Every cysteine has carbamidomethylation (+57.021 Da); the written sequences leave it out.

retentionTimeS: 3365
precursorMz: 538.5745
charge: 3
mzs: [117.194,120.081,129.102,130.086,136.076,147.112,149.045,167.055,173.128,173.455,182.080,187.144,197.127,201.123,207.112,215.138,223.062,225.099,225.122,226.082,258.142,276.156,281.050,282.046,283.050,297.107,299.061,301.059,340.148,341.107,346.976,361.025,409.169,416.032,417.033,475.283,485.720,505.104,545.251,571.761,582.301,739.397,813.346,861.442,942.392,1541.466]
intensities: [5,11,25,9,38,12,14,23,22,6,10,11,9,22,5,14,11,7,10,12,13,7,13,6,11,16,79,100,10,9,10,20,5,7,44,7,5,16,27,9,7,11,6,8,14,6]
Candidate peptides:
1) ENDISIEMHPGDEK 0.90
Molecular formula: C66H104N18O27S
Mass error: -1.4 ppm
Protein match: Aryl-phospho-beta-d-glucosidase (BATR1942_17655, A0ABN3ZHN1)
Position in protein: 279-292
Peak annotations: y5 545.251, y1-H2O 129.102, y8 942.392, y2-H2O 258.142, y1 147.112, b2-H2O 226.082, y1-NH3 130.086, b3-H2O 341.107, y10(2+) 571.761, y2 276.156, y7 813.346

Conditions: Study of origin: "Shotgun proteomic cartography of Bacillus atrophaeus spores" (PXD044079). Derived from Bacillus atrophaeus ATCC 9372. enzyme=trypsin. Recorded on Q Exactive HF.